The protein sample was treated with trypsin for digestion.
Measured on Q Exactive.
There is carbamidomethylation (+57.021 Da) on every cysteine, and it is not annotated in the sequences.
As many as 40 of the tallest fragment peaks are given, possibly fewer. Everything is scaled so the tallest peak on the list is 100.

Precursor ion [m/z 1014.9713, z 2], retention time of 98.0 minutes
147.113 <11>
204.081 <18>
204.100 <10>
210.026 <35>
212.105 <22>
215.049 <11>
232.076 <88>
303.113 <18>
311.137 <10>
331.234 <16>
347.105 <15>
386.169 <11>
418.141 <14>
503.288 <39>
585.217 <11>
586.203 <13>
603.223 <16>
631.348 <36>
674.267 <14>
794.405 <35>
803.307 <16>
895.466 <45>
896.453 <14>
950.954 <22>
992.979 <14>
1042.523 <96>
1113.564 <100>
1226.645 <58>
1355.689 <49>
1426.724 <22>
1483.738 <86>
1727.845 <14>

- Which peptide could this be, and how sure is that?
  ACADQGAELAFTYQGDALK
Est. probability: 99%
Also possible: none in contention

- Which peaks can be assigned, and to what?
  y_1 (147.113), a_2 (204.081), b_2 (232.076), b_3 (303.113), y_3 (331.234), CAD internal (347.105), QGAE internal (386.169), b_4 (418.141), y_5 (503.288), b_6-H2O (585.217), b_6-NH3 (586.203), b_6 (603.223), y_6 (631.348), b_7 (674.267), y_7 (794.405), b_8 (803.307), y_8 (895.466), y_9 (1042.523), y_10 (1113.564), y_11 (1226.645), y_12 (1355.689), y_13 (1426.724), y_14 (1483.738)

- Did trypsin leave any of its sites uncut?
  Count: 0.

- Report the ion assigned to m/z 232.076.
  The peak at m/z 232.076 belongs to b_2, i.e. the first 2 residues (AC), charge 1+.